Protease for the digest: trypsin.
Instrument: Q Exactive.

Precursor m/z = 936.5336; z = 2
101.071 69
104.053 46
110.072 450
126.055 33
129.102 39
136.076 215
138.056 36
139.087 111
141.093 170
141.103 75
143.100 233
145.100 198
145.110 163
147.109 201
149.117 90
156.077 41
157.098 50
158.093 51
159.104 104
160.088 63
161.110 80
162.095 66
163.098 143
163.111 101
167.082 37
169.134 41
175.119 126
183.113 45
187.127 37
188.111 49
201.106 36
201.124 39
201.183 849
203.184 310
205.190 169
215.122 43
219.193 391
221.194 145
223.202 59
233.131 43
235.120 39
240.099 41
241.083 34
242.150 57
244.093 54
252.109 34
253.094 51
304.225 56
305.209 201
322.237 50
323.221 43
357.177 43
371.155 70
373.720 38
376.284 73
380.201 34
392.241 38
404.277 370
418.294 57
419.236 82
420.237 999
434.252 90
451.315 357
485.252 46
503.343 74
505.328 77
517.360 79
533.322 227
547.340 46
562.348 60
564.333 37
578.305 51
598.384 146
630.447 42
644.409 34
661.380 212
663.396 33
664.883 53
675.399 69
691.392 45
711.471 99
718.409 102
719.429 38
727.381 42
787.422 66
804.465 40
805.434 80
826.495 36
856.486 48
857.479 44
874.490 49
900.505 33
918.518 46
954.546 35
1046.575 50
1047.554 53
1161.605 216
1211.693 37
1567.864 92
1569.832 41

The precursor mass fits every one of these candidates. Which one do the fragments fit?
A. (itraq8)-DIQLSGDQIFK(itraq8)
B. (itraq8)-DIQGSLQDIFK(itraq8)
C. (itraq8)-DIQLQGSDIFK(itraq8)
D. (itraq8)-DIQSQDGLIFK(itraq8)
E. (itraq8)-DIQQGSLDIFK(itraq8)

It is B, (itraq8)-DIQGSLQDIFK(itraq8). In terms of matched b and y ions, the counts are 10 for A, 14 for B, 10 for C, 8 for D and 10 for E.

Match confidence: 0.99
Fragment matches:
b1 420.237
y1 451.315
b2 533.322
b8 1161.605
b3 661.380
cleaved tag 305.209
y2 598.384
b4 718.409
y3 711.471
b5 805.434
a2 505.328
Imm-Q 101.071
b5-H2O 787.422
b7 1046.575
b6 918.518
int LQD 357.177
a1 392.241
y8 1211.693
y4 826.495
y5 954.546
b6-H2O 900.505